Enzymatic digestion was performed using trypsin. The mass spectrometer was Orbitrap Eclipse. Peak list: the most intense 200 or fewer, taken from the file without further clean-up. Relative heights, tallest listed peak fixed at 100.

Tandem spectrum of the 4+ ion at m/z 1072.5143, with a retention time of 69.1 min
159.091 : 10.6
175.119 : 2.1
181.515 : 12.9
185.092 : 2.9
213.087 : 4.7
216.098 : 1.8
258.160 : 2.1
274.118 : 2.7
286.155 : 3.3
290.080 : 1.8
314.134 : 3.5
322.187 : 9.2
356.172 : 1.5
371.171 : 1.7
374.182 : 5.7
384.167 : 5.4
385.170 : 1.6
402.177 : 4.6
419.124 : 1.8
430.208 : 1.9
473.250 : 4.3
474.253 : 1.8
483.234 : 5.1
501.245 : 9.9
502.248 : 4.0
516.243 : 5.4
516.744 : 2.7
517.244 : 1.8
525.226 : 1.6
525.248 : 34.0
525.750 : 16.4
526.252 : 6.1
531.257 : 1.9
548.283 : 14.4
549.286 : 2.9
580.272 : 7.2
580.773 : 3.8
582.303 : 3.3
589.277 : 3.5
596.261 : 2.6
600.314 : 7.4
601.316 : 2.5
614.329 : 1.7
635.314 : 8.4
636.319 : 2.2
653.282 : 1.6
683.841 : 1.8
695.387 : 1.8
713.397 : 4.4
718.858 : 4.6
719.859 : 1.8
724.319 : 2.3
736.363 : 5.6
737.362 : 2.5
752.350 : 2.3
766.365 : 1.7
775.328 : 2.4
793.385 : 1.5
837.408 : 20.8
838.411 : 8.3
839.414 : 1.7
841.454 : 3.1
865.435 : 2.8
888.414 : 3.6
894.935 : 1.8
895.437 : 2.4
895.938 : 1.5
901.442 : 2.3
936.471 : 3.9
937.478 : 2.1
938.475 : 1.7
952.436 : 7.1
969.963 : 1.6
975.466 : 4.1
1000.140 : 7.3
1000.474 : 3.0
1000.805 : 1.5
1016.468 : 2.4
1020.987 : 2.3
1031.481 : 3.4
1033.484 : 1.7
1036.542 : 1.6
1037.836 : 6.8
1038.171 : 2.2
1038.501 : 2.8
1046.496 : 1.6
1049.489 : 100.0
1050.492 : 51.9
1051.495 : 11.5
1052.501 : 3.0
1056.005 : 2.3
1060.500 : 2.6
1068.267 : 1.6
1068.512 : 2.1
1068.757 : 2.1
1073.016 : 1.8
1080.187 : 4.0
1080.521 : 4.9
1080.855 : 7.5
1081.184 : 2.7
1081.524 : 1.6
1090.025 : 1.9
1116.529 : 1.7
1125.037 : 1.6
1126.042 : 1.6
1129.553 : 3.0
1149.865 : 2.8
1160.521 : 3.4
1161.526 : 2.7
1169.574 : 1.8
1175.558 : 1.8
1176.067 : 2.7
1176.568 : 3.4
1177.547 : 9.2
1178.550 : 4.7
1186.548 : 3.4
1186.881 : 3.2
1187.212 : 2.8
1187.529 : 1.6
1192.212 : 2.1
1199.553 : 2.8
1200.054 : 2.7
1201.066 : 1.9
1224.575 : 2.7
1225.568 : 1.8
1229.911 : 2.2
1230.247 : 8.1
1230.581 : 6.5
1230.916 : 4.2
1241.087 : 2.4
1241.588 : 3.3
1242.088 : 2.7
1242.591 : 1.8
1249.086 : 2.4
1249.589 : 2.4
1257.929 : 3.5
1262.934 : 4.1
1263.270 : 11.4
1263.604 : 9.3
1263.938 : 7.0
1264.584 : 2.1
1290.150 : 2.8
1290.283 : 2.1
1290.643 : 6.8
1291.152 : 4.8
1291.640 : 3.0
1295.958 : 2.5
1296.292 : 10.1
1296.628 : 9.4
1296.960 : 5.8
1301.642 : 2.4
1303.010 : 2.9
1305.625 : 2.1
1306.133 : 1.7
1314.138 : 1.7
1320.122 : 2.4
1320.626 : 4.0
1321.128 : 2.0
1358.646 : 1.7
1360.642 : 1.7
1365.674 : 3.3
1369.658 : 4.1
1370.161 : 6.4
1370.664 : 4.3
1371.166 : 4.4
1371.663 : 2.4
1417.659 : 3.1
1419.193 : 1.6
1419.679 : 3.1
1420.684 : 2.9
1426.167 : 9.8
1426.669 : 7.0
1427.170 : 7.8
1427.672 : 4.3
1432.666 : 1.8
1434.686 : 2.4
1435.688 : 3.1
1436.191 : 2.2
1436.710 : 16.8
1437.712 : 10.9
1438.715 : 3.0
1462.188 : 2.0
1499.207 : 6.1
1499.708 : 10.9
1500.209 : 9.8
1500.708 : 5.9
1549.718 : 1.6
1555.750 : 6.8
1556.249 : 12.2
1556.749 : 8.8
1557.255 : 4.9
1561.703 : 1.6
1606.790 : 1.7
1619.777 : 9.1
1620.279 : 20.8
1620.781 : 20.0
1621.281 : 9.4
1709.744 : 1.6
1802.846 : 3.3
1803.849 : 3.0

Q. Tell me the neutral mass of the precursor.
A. That works out to 4286.028 Da: (m/z − 1.00728) × 4.

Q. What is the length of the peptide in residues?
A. The peptide is 37 residues long.

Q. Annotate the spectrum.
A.
y9 1049.489
y9 M+1 1050.492
y9++ 525.248
y7 837.408
b28++ M+1 1620.279
b28++ M+2 1620.781
b13 1436.710
y9++ M+1 525.750
y4 548.283
b27++ M+1 1556.249
y9 M+2 1051.495
y32+++ M+1 1263.270
b13 M+1 1437.712
b26++ M+1 1499.708
Imm-W 159.091
y33+++ M+1 1296.292
b5 501.245
b26++ M+2 1500.209
y24++ 1426.167
y33+++ M+2 1296.628
b28++ M+3 1621.281
y32+++ M+2 1263.604
y10 1177.547
y2 322.187
b28++ 1619.777
b27++ M+2 1556.749
y5 635.314
y7 M+1 838.411
y31+++ M+1 1230.247
y24++ M+2 1427.170
b28+++ M+2 1080.855
b6 600.314
y10-H2O++ 580.272
y8 952.436
y24++ M+1 1426.669
y32+++ M+3 1263.938
y11 1290.643
b27++ 1555.750
y31+++ M+2 1230.581
b26++ 1499.207
y9++ M+2 526.252
b26++ M+3 1500.708
y33+++ M+3 1296.960
a4 374.182
y6 736.363
y9-H2O++ 516.243
b4-H2O 384.167
b5-H2O 483.234
b28+++ M+1 1080.521
b27++ M+3 1557.255
y10 M+1 1178.550
internal PD 213.087
b4 402.177
b13++ 718.858
b7 713.397
y24++ M+3 1427.672
a5 473.250
y31+++ M+3 1230.916
y32+++ 1262.934
y16++ 975.466
b28+++ 1080.187
b5 M+1 502.248
y10-H2O++ M+1 580.773
y10++ 589.277
internal PDT 314.134
y9-H2O 1031.481
y10-NH3 1160.521
y20++ M+2 1176.568
internal WV 286.155
b6-H2O 582.303
b12 1365.674
y21++ M+1 1241.588
b8 841.454
y24-NH3++ 1417.659
y12 1419.679
y11 M+1 1291.640
b13 M+2 1438.715
y9 M+3 1052.501
y12 M+1 1420.684
y4 M+1 549.286
internal PS 185.092
b23++ 1290.150
y20++ M+1 1176.067
internal SW 274.118
b28+++ M+3 1081.184
y10-NH3 M+1 1161.526
y9-H2O++ M+1 516.744
y21++ M+2 1242.088
b6 M+1 601.316
y33+++ 1295.958
y6 M+1 737.362
y21++ 1241.087
b25++ 1434.686
b16-H2O++ M+1 895.437
y5 M+1 636.319
y31+++ 1229.911
y1 175.119
internal WV-CO 258.160
y30+++ 1192.212
y4-NH3 531.257
internal GSWV 430.208
internal C[Carbamidomethyl]EE 419.124
y21++ M+3 1242.591
a5 M+1 474.253
b16-H2O++ 894.935
internal C[Carbamidomethyl]E 290.080
y20++ 1175.558
internal DKIC[Carbamidomethyl] 517.244
b7-H2O 695.387
b3 216.098
y19-NH3++ 1116.529
internal PSW 371.171
y7 M+2 839.414
b4-H2O M+1 385.170
y19++ 1125.037
b19-H2O++ 1046.496
internal NC[Carbamidomethyl]HL 525.226
b16-H2O++ M+2 895.938

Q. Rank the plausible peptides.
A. AGSWVVLQNC[Carbamidomethyl]HLAPSWMTALDKIC[Carbamidomethyl]EELQPDTTSPEFR
Probability correct: 99%

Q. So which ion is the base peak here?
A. m/z 1049.489 represents y9, namely the last 9 residues (PDTTSPEFR), charge 1+.

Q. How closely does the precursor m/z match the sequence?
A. The calculated value is m/z 1072.5131, and the resulting error is +1.1 ppm.

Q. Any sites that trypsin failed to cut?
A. 1, after K22.